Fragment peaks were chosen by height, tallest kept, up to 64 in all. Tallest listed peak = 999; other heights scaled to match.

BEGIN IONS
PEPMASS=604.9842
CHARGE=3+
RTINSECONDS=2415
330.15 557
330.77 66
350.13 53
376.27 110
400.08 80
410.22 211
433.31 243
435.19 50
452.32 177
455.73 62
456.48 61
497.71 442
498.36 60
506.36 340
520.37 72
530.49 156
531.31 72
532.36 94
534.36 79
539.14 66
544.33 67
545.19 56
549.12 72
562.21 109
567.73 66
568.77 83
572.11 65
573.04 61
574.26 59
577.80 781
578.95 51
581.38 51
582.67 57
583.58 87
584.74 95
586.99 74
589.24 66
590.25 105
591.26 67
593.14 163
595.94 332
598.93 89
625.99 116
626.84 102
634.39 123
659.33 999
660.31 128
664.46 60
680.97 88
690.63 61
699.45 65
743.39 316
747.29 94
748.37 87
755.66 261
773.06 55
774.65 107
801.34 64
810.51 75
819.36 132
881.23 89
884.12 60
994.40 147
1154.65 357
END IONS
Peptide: (+229.16)-VASFSC(+57.02)LC(+57.02)PEGK(+229.16)
Probability: 99%
Modifications: a TMT 6/10/11-plex tag on the N-terminus, carbamidomethylation on C6, carbamidomethylation on C8 and a TMT 6/10/11-plex tag on K12; Theoretical neutral mass: 1811.9316 Da; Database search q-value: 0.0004; Taxon: Mus musculus; Order not shown by the fragments: V1-F4, S5-L7
Fragment annotation:
330.15  y4²⁺
376.27  y1
410.22  y5²⁺
433.31  y2
497.71  b7²⁺
544.33  y3-H2O
562.21  y3
568.77  b8-H2O²⁺
577.80  b8²⁺
590.25  y8²⁺
598.93  parent-H2O³⁺
634.39  b4
659.33  y4
660.31  y4+i
801.34  y5-H2O
819.36  y5
994.40  b7
1154.65  b8

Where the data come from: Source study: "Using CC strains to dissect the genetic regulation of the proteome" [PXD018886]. Biological source: Mus musculus. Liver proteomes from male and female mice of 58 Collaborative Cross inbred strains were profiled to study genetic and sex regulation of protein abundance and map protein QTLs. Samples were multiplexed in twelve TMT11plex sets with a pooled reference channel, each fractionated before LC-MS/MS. Conditions of this sample: material: liver; strain: Collaborative Cross inbred strains (mixed); mixed: 10 Collaborative Cross mice of both sexes plus pooled reference channel. The peptides result from digestion with trypsin. MS2 spectra: CID, acquired on Orbitrap Fusion Lumos. MS2 resolution: low (0.5 m/z tolerance).